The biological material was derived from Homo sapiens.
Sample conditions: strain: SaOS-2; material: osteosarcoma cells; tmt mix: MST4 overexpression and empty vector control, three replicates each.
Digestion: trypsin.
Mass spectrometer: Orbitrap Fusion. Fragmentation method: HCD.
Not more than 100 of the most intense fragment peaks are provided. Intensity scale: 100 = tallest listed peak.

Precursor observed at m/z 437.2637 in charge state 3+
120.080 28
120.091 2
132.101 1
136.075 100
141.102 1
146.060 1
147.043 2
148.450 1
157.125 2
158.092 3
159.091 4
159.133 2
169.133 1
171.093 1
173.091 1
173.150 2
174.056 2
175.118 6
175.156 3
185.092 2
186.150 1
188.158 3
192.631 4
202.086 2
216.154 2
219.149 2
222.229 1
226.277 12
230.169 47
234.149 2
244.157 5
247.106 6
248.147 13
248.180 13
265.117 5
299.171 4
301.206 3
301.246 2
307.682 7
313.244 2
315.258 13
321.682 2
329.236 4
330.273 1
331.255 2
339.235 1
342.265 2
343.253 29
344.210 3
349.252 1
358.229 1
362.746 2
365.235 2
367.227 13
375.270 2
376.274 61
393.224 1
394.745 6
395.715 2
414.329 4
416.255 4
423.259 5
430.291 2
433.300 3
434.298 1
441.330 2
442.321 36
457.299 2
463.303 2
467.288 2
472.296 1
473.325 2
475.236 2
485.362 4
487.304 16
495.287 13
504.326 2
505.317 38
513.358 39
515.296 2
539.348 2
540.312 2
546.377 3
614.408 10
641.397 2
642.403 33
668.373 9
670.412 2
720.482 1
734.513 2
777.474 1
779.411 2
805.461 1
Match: [TMT6plex]-IVAEYEK[TMT6plex] (probable, 95%)
Error: -0.2 ppm; Matched intensity: 64%; Measured neutral mass: 1308.769 Da; Residues whose order the peaks leave open: none
Peak annotations: 136.075 -> imm(Y), 376.274 -> y1, 230.169 -> cleaved tag, 513.358 -> b3, 505.317 -> y2, 442.321 -> b2, 642.403 -> b4, 343.253 -> b1, 487.304 -> y2-H2O, 315.258 -> a1, 614.408 -> a4, 668.373 -> y3, 244.157 -> y2-H2O(2+), 414.329 -> a2, 485.362 -> a3, 779.411 -> y4-H2O, 805.461 -> b5